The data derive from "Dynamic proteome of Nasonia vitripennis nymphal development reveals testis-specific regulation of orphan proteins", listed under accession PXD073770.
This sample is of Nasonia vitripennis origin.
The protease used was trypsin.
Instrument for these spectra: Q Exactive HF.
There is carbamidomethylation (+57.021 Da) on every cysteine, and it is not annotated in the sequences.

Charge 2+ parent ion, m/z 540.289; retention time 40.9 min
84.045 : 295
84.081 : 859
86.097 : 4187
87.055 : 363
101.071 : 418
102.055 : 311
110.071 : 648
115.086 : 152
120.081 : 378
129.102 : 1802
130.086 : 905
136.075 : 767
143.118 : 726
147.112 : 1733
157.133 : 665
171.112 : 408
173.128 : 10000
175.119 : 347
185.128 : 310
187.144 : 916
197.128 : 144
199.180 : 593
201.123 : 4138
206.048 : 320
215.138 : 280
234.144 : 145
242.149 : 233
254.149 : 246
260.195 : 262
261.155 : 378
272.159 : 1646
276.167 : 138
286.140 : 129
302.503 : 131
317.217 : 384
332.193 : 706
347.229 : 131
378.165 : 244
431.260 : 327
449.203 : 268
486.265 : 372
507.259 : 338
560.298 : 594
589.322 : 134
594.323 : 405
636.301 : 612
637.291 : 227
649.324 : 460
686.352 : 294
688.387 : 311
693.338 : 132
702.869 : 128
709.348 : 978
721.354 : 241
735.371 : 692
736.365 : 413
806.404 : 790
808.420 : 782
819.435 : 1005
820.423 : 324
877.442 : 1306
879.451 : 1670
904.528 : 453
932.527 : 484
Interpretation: SLAVDYVANK
Confidence: 0.99
Elemental formula: C48H78N12O16 | Theoretical neutral mass: 1078.5659 Da | Share of listed intensity explained: 70% | Backbone bonds with an ion: 8 of 9 | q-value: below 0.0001 | From protein: Vitellogenin receptor (A0A7M7IWQ8) | Species: Nasonia vitripennis | Order not fixed by the main ion series: S1-L2
Fragment ions:
84.081 imm. K-NH3
86.097 imm. L/I
87.055 imm. N
129.102 y1-H2O
130.086 y1-NH3
136.075 imm. Y
143.118 internal AV-CO
147.112 y1
157.133 internal LA-CO
171.112 internal AV
173.128 a2
185.128 internal LA
201.123 b2
254.149 b3-H2O
261.155 y2
272.159 b3
286.140 internal AVD
332.193 y3
378.165 internal VDY
431.260 y4
449.203 internal AVDY
594.323 y5
649.324 b6
709.348 y6
808.420 y7
879.451 y8